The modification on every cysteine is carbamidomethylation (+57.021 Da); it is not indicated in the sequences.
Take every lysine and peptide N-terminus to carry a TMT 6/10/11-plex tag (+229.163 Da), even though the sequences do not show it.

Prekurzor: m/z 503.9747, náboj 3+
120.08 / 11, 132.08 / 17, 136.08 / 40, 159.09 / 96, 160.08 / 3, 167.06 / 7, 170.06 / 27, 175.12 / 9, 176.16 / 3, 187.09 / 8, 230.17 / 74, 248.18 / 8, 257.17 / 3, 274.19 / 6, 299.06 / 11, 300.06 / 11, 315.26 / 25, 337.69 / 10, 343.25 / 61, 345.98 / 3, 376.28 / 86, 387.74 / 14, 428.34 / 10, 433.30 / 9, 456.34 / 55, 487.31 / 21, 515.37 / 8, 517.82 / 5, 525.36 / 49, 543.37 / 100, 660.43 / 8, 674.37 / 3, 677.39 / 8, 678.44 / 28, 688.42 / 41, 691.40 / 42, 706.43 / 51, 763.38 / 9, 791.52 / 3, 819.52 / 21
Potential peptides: {"IISYLWEK": "98%"}
Calculated monoisotopic mass: 1508.9008 Da; Mass error: +0.9 ppm; Backbone bonds with an ion: 6 of 7; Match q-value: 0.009; From protein: Dyslexia-associated protein KIAA0319-like protein (KIAA0319L, Q8IZA0); Protein's organism: Homo sapiens; Measured neutral mass: 1508.902 Da; Stretches of unproven order: W6-E7
Interpreted peaks: 136.08 is Y immonium; 159.09 is W immonium; 230.17 is cleaved tag; 315.26 is a1; 337.69 is y3-NH3++; 343.25 is b1; 376.28 is y1; 428.34 is a2; 456.34 is b2; 487.31 is y2-H2O; 515.37 is a3; 525.36 is b3-H2O; 543.37 is b3; 674.37 is y3-NH3; 678.44 is a4; 688.42 is b4-H2O; 691.40 is y3; 706.43 is b4; 791.52 is a5; 819.52 is b5

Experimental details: The sample derives from Homo sapiens. Recorded for this sample: material: lung tissue; clinical group: never-smoker lung adenocarcinoma without EGFR or ALK alteration; extract: tryptic peptides, high-pH reversed-phase fraction, global proteome; fraction: 4. Digestion: trypsin. Mass spectrometer Q Exactive, fragmentation HCD.